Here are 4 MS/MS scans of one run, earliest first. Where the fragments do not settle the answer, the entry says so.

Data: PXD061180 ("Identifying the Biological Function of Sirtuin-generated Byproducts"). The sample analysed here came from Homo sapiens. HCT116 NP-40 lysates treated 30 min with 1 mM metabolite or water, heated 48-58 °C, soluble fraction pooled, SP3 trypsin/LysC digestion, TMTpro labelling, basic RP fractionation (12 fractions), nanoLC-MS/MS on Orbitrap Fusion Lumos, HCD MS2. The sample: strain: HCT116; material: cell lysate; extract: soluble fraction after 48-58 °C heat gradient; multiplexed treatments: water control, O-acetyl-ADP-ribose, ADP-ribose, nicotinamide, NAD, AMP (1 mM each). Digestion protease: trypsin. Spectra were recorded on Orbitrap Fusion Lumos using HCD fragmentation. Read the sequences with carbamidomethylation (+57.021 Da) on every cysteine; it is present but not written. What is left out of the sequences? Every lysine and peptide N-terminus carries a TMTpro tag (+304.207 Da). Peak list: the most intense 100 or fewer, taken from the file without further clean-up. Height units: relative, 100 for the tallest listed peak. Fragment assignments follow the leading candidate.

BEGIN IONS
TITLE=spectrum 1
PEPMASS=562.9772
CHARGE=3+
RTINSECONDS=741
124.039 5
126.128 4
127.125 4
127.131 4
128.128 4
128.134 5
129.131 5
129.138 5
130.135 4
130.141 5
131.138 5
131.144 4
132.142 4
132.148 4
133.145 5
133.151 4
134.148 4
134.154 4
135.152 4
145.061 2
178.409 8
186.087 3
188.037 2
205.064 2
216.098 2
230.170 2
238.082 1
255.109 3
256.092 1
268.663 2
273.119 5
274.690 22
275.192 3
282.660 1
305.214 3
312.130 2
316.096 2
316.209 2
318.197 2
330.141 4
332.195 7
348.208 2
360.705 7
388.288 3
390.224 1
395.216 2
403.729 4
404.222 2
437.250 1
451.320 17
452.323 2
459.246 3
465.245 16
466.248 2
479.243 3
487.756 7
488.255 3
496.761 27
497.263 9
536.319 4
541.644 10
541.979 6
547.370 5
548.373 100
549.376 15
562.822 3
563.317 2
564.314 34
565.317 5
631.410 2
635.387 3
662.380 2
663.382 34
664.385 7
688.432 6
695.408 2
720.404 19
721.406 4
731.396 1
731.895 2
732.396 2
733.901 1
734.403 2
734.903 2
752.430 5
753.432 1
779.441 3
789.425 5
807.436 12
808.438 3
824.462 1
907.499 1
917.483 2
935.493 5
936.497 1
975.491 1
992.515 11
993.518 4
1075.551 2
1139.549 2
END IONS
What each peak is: 548.373 y2; 663.382 b3; 274.690 y2^2; 720.404 b4; 451.320 y1; 465.245 b1; 549.376 y2 M+1; 807.436 b5; 992.515 b7; 541.644 p-CH4SO^3; 664.385 b3 M+1; 541.979 p-CH4SO^3 M+1; 688.432 y4-CH4SO; 789.425 b5-H2O; 128.134 tag reporter; 130.141 tag reporter; 935.493 b6; 273.119 int(GSQ); 129.138 tag reporter; 752.430 y4; 133.145 tag reporter; 131.138 tag reporter; 129.131 tag reporter; 134.148 tag reporter; 132.142 tag reporter; 127.131 tag reporter; 128.128 tag reporter; 134.154 tag reporter; 132.148 tag reporter; 133.151 tag reporter; 130.135 tag reporter; 536.319 a2; 131.144 tag reporter; 135.152 tag reporter; 127.125 tag reporter; 126.128 tag reporter; 330.141 int(GSQG); 993.518 b7 M+1; 721.406 b4 M+1; 305.214 intact tag; 275.192 y2^2 M+1; 255.109 int(GSQ-H2O); 808.438 b5 M+1; 635.387 a3; 779.441 a5; 186.087 int(QG); 216.098 int(SQ); 316.209 y3-CH4SO^2; 917.483 b6-H2O; 631.410 y3-CH4SO; 452.323 y1 M+1; 1139.549 b8; 348.208 y3^2; 205.064 int(GM[Oxidation]); 695.408 y3; 145.061 int(GS); 466.248 b1 M+1; 1075.551 b8-CH4SO; 936.497 b6 M+1; 907.499 a6; 437.250 a1; 975.491 b7-NH3; 753.432 y4 M+1
Candidates, best first:
* CVVGSQGM[Oxidation]PK, confident

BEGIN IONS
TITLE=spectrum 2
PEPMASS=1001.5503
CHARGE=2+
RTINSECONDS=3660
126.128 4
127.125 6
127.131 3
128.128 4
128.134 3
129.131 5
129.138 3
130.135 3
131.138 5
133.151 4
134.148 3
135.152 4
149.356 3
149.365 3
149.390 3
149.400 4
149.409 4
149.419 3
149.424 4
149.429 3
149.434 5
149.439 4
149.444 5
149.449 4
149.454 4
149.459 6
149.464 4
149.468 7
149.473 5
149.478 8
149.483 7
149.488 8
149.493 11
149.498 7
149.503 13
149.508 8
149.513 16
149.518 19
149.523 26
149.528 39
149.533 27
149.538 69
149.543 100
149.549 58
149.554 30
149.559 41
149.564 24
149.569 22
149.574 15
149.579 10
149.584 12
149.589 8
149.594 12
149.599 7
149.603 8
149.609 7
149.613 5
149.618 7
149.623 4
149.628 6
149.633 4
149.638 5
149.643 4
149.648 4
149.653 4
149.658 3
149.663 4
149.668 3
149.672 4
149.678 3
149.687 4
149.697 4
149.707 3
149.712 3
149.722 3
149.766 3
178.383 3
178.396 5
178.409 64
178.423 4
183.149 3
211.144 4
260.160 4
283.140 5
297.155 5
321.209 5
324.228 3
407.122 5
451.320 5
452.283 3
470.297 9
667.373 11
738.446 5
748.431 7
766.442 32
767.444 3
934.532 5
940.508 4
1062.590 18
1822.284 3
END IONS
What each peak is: 766.442 b4; 1062.590 b7; 667.373 b3; 470.297 y4; 748.431 b4-H2O; 127.125 tag reporter; 738.446 a4; 934.532 b6; 129.131 tag reporter; 131.138 tag reporter; 940.508 y9; 260.160 y2; 133.151 tag reporter; 135.152 tag reporter; 128.128 tag reporter; 126.128 tag reporter; 127.131 tag reporter; 129.138 tag reporter; 128.134 tag reporter; 130.135 tag reporter; 452.283 b1; 134.148 tag reporter; 767.444 b4 M+1
Candidates, best first:
* FQSVPAQPGQTSPLLQ, tentative

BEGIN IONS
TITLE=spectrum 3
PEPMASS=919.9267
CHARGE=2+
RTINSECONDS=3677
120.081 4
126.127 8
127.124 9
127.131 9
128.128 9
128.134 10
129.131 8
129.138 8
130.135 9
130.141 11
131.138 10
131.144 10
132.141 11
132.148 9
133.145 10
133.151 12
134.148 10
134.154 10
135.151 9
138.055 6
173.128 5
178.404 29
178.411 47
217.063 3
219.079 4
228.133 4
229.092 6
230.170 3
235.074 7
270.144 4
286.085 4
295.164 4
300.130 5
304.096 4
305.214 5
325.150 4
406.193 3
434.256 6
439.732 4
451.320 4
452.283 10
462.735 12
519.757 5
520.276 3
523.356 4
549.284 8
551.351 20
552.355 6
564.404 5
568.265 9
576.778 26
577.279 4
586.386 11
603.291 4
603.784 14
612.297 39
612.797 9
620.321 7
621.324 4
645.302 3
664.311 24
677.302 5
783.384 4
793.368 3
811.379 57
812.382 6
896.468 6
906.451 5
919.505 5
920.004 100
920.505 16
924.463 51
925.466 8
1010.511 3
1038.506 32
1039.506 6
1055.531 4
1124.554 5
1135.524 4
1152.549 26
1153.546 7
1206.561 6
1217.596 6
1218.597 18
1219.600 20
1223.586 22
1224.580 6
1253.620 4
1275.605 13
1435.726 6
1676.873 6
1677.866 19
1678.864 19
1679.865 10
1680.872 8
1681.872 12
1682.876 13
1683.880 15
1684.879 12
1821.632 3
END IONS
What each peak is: 811.379 b4; 924.463 b5; 1038.506 b6; 1152.549 b7; 664.311 b3; 1223.586 b8; 133.151 tag reporter; 132.141 tag reporter; 130.141 tag reporter; 131.144 tag reporter; 133.145 tag reporter; 128.134 tag reporter; 134.154 tag reporter; 134.148 tag reporter; 131.138 tag reporter; 127.131 tag reporter; 135.151 tag reporter; 132.148 tag reporter; 130.135 tag reporter; 128.128 tag reporter; 127.124 tag reporter; 925.466 b5 M+1; 126.127 tag reporter; 129.131 tag reporter; 129.138 tag reporter; 549.284 b2; 1153.546 b7 M+1; 896.468 a5; 812.382 b4 M+1; 434.256 b1; 1224.580 b8 M+1; 1039.506 b6 M+1; 1206.561 b8-NH3; 300.130 int(NNA); 1124.554 a7; 906.451 b5-H2O; 305.214 intact tag; 295.164 y2; 120.081 imm. F; 783.384 a4; 1135.524 b7-NH3; 793.368 b4-H2O; 1010.511 a6
Candidates, best first:
* EDDFLNNAM[Oxidation]SSLY, confident

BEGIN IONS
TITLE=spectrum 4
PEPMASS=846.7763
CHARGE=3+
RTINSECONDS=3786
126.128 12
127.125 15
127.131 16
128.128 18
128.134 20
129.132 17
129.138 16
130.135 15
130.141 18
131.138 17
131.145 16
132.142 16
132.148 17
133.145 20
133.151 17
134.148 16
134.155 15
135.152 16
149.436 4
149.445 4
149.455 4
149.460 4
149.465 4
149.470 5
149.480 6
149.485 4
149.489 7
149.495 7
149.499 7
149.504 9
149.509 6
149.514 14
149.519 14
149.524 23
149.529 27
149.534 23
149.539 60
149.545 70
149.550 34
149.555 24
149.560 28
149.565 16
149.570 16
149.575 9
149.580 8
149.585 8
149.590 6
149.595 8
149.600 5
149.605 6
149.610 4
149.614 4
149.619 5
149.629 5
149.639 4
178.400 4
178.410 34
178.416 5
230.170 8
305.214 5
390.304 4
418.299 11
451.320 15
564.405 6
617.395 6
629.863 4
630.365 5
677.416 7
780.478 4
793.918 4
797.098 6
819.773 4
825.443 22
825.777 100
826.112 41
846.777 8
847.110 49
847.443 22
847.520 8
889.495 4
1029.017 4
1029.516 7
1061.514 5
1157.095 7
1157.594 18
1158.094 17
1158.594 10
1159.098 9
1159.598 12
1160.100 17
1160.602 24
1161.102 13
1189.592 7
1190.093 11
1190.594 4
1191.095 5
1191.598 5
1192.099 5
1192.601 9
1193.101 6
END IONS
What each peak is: 825.443 p-CH4SO^3; 128.134 tag reporter; 133.145 tag reporter; 128.128 tag reporter; 130.141 tag reporter; 132.148 tag reporter; 129.132 tag reporter; 133.151 tag reporter; 131.138 tag reporter; 129.138 tag reporter; 135.152 tag reporter; 127.131 tag reporter; 134.148 tag reporter; 131.145 tag reporter; 132.142 tag reporter; 134.155 tag reporter; 127.125 tag reporter; 130.135 tag reporter; 451.320 y1; 126.128 tag reporter; 418.299 b1; 846.777 p^3; 677.416 b4; 564.405 y2; 305.214 intact tag; 630.365 y8^2 M+1; 780.478 y4; 629.863 y8^2; 889.495 b6; 390.304 a1
Candidates, best first:
* ITSAPDM[Oxidation]EDILTESEIK plus a sodium ion in place of a proton (+21.982 Da), site not determined, tentative